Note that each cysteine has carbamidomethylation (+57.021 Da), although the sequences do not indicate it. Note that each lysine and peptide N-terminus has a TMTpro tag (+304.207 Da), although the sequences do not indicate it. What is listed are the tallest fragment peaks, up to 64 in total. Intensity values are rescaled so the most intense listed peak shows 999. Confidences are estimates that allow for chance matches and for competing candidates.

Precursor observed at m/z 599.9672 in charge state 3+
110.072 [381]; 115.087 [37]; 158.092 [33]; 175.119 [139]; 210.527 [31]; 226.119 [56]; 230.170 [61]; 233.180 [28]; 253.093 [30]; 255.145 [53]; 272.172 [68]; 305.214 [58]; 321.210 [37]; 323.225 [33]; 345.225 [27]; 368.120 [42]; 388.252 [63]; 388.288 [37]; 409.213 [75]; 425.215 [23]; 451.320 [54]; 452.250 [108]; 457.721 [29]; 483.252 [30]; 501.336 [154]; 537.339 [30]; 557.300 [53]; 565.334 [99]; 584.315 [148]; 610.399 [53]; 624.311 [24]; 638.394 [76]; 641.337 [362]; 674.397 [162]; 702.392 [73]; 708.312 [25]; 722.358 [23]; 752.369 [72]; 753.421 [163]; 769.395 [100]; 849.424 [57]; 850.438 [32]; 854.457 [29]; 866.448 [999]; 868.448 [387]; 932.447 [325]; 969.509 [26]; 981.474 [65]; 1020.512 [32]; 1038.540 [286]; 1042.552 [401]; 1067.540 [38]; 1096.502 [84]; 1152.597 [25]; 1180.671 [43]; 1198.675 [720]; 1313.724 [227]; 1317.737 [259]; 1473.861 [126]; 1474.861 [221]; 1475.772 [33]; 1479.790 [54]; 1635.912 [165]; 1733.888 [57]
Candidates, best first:
#1 M(+15.99)LHDDPQGPSQPR [99%]
Elemental formula: C69[13C]7H121N21[15N]2O25S
Error: -0.1 ppm
Bond coverage: 10 of 12
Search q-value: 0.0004
Residues the ladder does not order: P9-Q11
Peak assignments:
- y(8), 866.448
- b(5)-CH4SO, 868.448
- imm(H), 110.072
- y(6), 641.337
- b(5), 932.447
- b(4)-CH4SO, 753.421
- a(3), 674.397
- b(2)-CH4SO, 501.336
- y(5), 584.315
- y(1), 175.119
- b(1), 452.250
- y(7), 769.395
- b(2), 565.334
- y(10), 1096.502
- b(3)-CH4SO, 638.394
- b(4)^2+, 409.213
- b(3), 702.392
- y(7)-NH3, 752.369
- y(2), 272.172
- y(9), 981.474
- intact tag, 305.214
- y(8)-NH3, 849.424
- internal PQ, 226.119
- y(2)-NH3, 255.145
- internal HDD, 368.120
- y(1)-NH3, 158.092
- internal HD, 253.093
- a(2), 537.339
- b(5)-H2O^2+, 457.721
- y(6)-NH3, 624.311
- y(8)-NH3^2+, 425.215

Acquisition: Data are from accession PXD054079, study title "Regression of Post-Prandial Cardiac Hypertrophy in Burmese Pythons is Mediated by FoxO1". organism=Python bivittatus. Recorded for this sample: material: heart ventricle tissue; mixed: pooled feeding timepoints (TMT multiplex). The digestion used trypsin. Acquired on Q Exactive HF-X. Fragment m/z values are singly charged equivalents where a charge could be assigned, and as recorded otherwise.